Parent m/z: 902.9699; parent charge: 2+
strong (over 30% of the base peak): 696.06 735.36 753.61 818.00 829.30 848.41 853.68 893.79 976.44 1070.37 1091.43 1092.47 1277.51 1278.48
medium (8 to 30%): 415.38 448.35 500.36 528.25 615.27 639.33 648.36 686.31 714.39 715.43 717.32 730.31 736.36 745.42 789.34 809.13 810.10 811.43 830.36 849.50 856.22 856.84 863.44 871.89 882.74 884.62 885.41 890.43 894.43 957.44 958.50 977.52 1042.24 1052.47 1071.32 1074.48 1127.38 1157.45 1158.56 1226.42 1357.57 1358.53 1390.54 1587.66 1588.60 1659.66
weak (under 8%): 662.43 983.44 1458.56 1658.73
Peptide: VAEDLWDKISSLTEAK
Est. probability: 99%
Monoisotopic mass: 1803.9254 Da; Precursor mass error: -0.1 ppm; Matched intensity: 83%; Backbone bonds with an ion: 14 of 15; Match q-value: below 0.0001; Source protein: Endoplasmic reticulum resident protein 29 (BEMITA_LOCUS688, A0A9P0A0Y6); Taxon: Bemisia tabaci; Measured neutral mass: 1803.925 Da; Stretches of unproven order: S11-L12
Annotated peaks:
448.35 → y4
528.25 → b5
639.33 → y11++
648.36 → y6
686.31 → a6
696.06 → y12++
714.39 → b6
715.43 → b6 isotope
717.32 → y7-H2O
735.36 → y7
736.36 → y7 isotope
753.61 → y13++
811.43 → b7-H2O
818.00 → y14++
829.30 → b7
830.36 → b7 isotope
848.41 → y8
849.50 → y8 isotope
853.68 → y15++
893.79 → precursor-H2O++
957.44 → b8
958.50 → y9-H2O
976.44 → y9
977.52 → y9 isotope
1052.47 → b9-H2O
1070.37 → b9
1071.32 → b9 isotope
1074.48 → y10-NH3
1091.43 → y10
1092.47 → y10 isotope
1157.45 → b10
1158.56 → b10 isotope
1226.42 → b11-H2O
1277.51 → y11
1278.48 → y11 isotope
1357.57 → b12
1358.53 → b12 isotope
1390.54 → y12
1458.56 → b13
1587.66 → b14
1588.60 → b14 isotope
1658.73 → b15
1659.66 → b15 isotope

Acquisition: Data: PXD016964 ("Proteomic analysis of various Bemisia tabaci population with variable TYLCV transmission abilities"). The sample under study is from Bemisia tabaci. Whole-body proteomes of nine laboratory-reared whitefly populations from two cryptic species (MEAM1 and MED) differing in their ability to transmit Tomato yellow leaf curl virus were compared. The aim was to find insect and bacterial symbiont proteins associated with efficient virus transmission, with three biological and three technical replicates per population. Conditions of this sample: material: whole adult insects; medium: cotton seedlings. Enzymatic digestion was performed using trypsin. The mass spectrometer used for acquisition was LTQ Orbitrap Velos. Expect fragment mass errors of up to 0.5 m/z.